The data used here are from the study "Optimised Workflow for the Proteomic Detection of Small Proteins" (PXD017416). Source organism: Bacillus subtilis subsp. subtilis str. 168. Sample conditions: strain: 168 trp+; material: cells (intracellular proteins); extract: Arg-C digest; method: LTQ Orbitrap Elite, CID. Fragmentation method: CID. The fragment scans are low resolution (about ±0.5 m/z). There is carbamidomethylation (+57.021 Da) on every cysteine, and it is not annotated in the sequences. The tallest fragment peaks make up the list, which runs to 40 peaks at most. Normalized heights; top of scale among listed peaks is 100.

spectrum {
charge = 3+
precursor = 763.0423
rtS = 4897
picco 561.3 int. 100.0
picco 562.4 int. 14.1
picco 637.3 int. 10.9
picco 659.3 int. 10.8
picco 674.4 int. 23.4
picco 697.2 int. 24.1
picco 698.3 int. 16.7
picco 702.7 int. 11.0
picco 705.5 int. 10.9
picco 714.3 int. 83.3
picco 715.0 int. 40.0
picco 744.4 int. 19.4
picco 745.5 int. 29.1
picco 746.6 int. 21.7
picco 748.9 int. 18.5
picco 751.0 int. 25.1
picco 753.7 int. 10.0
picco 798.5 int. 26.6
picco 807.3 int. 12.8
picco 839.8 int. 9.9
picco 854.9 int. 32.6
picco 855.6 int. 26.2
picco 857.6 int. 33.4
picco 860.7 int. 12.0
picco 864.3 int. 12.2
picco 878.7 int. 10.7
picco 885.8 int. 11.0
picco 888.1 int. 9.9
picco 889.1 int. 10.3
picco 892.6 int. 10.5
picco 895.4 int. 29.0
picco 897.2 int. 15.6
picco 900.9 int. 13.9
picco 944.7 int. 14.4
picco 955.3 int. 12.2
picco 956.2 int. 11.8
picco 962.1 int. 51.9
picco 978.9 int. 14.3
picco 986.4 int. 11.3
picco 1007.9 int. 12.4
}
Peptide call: [+26.0157]-MADPTIVEEVMNAVSIPVM[+15.9949]AK (0.30)
Neutral mass: 2286.105 Da
Explained peaks: 561.3 y5+ | 562.4 y5+ iso1 | 637.3 b6-H2O+ | 674.4 y6+ | 714.3 b13++ | 744.4 y7-NH3+ | 807.3 b15++ | 854.9 b16-H2O++ | 860.7 y8+ | 962.1 b18++